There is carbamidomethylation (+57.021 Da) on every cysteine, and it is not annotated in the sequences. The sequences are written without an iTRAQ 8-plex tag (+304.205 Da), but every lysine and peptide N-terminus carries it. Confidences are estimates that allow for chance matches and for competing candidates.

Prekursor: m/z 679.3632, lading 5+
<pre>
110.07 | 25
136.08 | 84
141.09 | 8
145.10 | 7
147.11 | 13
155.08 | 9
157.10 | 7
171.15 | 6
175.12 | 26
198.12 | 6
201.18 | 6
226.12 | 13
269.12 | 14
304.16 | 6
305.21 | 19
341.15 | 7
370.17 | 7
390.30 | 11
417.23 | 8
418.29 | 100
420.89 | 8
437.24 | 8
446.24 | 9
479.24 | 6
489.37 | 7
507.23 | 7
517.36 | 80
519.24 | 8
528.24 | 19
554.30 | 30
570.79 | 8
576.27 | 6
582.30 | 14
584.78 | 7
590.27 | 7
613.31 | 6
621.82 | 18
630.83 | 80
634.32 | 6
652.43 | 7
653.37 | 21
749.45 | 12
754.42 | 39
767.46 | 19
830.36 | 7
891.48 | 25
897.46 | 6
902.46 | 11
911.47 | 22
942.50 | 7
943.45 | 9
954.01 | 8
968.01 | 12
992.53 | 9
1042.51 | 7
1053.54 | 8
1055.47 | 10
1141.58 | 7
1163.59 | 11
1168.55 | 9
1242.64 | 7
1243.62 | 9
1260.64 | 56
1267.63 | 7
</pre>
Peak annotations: 110.07 (immonium H); 136.08 (immonium Y); 155.08 (internal-PG); 175.12 (y1); 198.12 (internal-PQ-CO); 226.12 (internal-PQ); 269.12 (internal-PGN); 304.16 (y2); 341.15 (internal-PQD); 370.17 (internal-PGNT); 390.30 (a1); 418.29 (b1); 420.89 (y11+++); 437.24 (y7-H2O++); 446.24 (y7++); 489.37 (a2); 507.23 (internal-PGNTH); 517.36 (b2); 554.30 (y4); 582.30 (y10++); 621.82 (y11-H2O++); 630.83 (y11++); 652.43 (a3); 653.37 (y5); 749.45 (b4-H2O); 754.42 (y6); 767.46 (b4); 891.48 (y7); 902.46 (b14-H2O++); 911.47 (b14++); 968.01 (b15++); 992.53 (y8); 1163.59 (y10); 1242.64 (y11-H2O); 1243.62 (y11-NH3); 1260.64 (y11)
Best match: IVYSPQDGTRPSESIVVPGNTHTVHLER (confidence 0.99)
Modifications: only the fixed ones
Elemental formula: C141[13C]7H238N43[15N]O47
Theoretical neutral mass: 3391.7791 Da
Share of listed intensity explained: 78%
Measured neutral mass: 3391.780 Da

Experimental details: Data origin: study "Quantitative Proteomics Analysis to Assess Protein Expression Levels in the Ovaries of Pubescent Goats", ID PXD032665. Sample origin: Capra hircus. Sample details: strain: Anhui white goat; material: ovary; itraq mix: prepubertal and pubertal ovaries. Proteolysis: trypsin. The data come from Q Exactive HF.